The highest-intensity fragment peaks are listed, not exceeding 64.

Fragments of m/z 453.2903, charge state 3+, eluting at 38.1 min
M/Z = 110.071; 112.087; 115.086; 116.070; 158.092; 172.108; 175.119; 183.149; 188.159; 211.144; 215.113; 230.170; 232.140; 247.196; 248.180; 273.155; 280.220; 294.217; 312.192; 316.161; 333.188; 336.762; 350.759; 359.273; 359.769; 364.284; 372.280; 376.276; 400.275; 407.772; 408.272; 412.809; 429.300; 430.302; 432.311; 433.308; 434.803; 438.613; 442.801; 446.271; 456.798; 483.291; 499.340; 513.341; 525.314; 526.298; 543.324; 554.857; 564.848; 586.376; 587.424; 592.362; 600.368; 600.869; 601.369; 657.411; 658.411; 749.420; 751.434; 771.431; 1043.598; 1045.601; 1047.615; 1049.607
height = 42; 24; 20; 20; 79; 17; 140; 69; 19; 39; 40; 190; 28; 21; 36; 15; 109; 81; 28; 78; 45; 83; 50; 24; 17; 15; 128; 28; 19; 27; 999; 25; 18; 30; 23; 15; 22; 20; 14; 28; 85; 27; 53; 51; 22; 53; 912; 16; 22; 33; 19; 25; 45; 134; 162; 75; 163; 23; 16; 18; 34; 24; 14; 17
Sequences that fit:
* [TMT6plex]-K[TMT6plex]LDPITGR: 99%
Error: -0.3 ppm | Intensity explained: 65% | Backbone bonds with an ion: 7 of 7 | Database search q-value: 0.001 | Observed mass: 1356.849 Da | Specificity: one end was not made by the enzyme | Order not fixed by the main ion series: none
Assigned peaks: {"y1": 175.119, "y2": 232.140, "y3": 333.188, "y4": 446.271, "y5": 543.324, "y7": 771.431, "b1": 587.424, "b1^2": 294.217, "b2^2": 350.759, "b3^2": 408.272, "b4^2": 456.798, "b5^2": 513.341, "y1-NH3": 158.092, "y2-NH3": 215.113, "y3-NH3": 316.161, "y5-H2O": 525.314, "y5-NH3": 526.298, "b6-H2O^2": 554.857, "int PI-CO": 183.149, "int PI": 211.144, "int PIT": 312.192, "R-NH3 immonium": 112.087, "intact tag": 230.170}

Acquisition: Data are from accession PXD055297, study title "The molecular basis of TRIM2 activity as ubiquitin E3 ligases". Species listed for the study: Homo sapiens and Mus musculus. Enzyme: trypsin. The fragmentation method was HCD.